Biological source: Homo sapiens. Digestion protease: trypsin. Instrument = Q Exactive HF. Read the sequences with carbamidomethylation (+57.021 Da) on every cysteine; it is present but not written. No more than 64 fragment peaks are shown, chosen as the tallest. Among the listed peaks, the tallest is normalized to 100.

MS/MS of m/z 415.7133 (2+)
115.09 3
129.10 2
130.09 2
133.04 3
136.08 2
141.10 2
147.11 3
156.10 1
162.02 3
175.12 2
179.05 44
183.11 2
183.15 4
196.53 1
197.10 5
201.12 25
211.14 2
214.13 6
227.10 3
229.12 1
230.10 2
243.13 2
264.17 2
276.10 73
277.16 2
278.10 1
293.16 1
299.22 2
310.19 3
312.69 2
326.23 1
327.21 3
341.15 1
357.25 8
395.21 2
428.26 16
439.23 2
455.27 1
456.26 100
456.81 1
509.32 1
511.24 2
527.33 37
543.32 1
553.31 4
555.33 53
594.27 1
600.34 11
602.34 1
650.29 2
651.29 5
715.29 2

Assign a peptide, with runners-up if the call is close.
GRLEVPC, probability 0.98

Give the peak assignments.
{"133.04": "Imm-C(cam)", "179.05": "y1", "197.10": "b2-NH3", "201.12": "int. EV-CO", "214.13": "b2", "229.12": "int. EV", "243.13": "int. LE", "276.10": "y2", "299.22": "a3", "310.19": "b3-NH3", "327.21": "b3", "428.26": "a4", "439.23": "b4-NH3", "456.26": "b4", "527.33": "a5", "555.33": "b5"}

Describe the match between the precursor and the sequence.
The theoretical m/z is 415.7131, which gives an error of +0.5 ppm.

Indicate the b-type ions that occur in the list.
b2, b3, b4 and b5.

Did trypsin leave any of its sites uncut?
1, C-terminal to R2.

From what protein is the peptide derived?
Mucin-5B (MUC5B, Q9HC84), residues 5322 to 5328.